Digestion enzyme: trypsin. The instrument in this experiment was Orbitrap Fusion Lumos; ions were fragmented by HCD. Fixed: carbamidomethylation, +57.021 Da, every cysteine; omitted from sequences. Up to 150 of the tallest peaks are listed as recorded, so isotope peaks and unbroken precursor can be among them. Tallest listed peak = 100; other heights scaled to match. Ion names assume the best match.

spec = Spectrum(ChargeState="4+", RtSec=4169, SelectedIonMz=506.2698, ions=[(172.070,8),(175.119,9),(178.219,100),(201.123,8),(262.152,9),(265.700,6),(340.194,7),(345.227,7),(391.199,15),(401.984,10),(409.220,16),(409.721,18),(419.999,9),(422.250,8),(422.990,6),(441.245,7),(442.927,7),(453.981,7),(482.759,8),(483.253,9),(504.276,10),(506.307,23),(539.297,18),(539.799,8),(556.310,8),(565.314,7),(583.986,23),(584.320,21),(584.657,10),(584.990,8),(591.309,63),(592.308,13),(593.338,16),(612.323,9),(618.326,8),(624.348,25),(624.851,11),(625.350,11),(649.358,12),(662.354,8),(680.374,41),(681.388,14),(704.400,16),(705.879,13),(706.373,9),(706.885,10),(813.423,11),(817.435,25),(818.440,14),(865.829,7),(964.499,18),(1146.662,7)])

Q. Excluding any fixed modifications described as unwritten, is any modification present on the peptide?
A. Yes, the peptide has a diglycine remnant of ubiquitin on K5.

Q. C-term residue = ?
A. That is arginine (R).

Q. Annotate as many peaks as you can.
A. y(1)+ +R (175.119), y(3)+ +IG (345.227), y(5)+ +TF (593.338), y(6)+ +S (680.374), y(7)+ +H (817.435), y(7)++ (409.220), y(8)+ +F (964.499), y(8)++ (482.759), y(9)++ +I (539.297), y(11)++ +GL (624.348), y(12)++ +Y (705.879), y(14)+++ +PK(gg) (583.986), b(2)+ +GN (172.070), y(6)-H2O+ (662.354), TPK(gg) internal (441.245), y(9)++ isotope (539.799), y(14)+++ isotope (584.320), y(14)+++ 2nd isotope (584.657), y(14)+++ 3rd isotope (584.990), y(11)++ isotope (624.851), y(11)++ 2nd isotope (625.350), y(7)+ isotope (818.440)

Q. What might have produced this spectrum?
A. GNTPK(gg)YGLIFHSTFIGR, probability 99%